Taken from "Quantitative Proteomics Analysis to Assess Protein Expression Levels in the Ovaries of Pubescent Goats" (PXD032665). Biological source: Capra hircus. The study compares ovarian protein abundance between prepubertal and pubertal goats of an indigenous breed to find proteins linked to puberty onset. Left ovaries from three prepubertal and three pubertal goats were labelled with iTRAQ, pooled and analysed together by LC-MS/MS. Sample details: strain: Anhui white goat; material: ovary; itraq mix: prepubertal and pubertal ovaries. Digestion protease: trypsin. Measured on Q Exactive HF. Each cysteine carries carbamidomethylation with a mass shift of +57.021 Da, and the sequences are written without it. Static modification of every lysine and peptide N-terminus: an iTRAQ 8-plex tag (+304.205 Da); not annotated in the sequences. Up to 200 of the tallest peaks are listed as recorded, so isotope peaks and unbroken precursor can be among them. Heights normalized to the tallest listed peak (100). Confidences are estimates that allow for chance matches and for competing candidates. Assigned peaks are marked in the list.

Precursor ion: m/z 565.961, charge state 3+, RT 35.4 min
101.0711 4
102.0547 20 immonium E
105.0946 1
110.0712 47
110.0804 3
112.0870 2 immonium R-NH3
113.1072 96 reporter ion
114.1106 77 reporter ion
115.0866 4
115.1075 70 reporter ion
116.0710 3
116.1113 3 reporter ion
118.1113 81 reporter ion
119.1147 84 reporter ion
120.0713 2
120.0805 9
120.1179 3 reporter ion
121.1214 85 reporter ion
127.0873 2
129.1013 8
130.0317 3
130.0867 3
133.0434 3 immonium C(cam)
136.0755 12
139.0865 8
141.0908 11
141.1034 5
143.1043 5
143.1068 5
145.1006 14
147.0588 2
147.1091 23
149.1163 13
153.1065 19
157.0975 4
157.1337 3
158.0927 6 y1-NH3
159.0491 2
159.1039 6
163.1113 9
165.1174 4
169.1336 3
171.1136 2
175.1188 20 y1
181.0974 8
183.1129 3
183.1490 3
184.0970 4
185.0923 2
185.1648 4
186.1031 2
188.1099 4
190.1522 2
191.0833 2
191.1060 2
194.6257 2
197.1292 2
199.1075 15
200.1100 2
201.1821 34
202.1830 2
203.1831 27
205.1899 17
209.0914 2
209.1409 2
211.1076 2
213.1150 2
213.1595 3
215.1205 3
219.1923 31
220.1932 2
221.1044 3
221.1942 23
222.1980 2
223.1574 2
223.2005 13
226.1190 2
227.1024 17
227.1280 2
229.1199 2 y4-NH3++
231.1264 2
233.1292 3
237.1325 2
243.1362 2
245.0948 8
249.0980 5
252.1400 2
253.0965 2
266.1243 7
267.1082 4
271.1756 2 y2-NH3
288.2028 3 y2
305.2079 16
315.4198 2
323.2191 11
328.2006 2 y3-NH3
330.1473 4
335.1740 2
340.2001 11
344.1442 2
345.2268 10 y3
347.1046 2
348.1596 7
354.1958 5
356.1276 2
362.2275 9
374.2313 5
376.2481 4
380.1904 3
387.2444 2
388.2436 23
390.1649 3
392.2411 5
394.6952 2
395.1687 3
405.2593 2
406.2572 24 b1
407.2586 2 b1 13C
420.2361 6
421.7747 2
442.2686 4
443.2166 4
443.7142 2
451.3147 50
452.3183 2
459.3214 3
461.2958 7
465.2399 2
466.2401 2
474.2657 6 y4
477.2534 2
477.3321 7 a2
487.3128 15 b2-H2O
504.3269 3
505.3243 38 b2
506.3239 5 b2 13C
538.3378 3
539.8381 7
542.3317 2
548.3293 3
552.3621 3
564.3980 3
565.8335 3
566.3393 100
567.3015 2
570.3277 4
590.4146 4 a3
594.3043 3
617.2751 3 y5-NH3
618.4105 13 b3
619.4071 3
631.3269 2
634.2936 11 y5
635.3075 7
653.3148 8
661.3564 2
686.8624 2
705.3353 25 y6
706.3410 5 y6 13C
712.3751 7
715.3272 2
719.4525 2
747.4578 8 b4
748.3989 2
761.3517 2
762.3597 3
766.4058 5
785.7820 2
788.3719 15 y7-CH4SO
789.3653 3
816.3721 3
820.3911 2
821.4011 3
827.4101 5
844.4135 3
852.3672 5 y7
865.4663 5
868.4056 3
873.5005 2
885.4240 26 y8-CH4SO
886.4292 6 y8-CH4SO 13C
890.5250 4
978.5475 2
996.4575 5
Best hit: TVIEPM(ox)ACEGLR (firm)
Formula: C64[13C]7H122N19[15N]O23S2 | Bond coverage: 11 of 11 | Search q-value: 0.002 | Protein: Calcium-transporting ATPase (ATP2B4, A0A452FKM9) | Residues: 624-635